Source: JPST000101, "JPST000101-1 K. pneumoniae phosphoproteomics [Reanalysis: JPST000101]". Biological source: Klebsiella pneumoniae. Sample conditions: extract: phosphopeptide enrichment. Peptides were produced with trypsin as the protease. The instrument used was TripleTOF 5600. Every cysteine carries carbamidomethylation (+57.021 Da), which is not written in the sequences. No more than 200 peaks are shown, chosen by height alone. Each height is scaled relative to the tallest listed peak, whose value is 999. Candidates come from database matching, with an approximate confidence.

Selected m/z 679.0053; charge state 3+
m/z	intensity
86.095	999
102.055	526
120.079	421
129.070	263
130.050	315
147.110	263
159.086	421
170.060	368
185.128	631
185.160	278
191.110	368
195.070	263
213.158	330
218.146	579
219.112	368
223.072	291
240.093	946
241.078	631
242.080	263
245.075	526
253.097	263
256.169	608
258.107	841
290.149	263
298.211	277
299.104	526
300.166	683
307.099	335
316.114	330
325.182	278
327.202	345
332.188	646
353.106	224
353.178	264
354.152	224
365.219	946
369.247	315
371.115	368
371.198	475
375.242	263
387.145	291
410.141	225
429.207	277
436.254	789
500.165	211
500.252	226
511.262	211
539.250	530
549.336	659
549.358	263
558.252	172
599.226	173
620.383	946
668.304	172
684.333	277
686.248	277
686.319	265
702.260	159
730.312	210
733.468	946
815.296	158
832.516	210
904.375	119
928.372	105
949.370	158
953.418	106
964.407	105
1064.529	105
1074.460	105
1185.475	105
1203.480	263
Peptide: EQIWEEGSDEVLALAFAK (high, 99%)
Modifications: none; Chemical formula: C92H139N21O31; Error: -0.3 ppm; Explained intensity: 58%; Bonds covered: 11 of 17; Observed mass: 2033.994 Da; Specificity: one end was not made by the enzyme
Peak labels: 147.110 y(1), 218.146 y(2), 365.219 y(3), 436.254 y(4), 549.336 y(5), 620.383 y(6), 733.468 y(7), 832.516 y(8), 258.107 b(2), 371.198 b(3), 686.319 b(5), 1203.480 b(10), 240.093 b(2)-H2O, 241.078 b(2)-NH3, 353.178 b(3)-H2O, 539.250 b(4)-H2O, 668.304 b(5)-H2O, 1185.475 b(10)-H2O, 102.055 a(1), 185.128 LA internal, 213.158 VL internal, 219.112 AF internal, 245.075 DE internal, 290.149 AFA internal, 298.211 LAL internal, 316.114 EEG internal, 369.247 LALA internal, 558.252 IWEE internal, 86.095 imm(L/I), 120.079 imm(F), 242.080 b(2)-NH3 M+1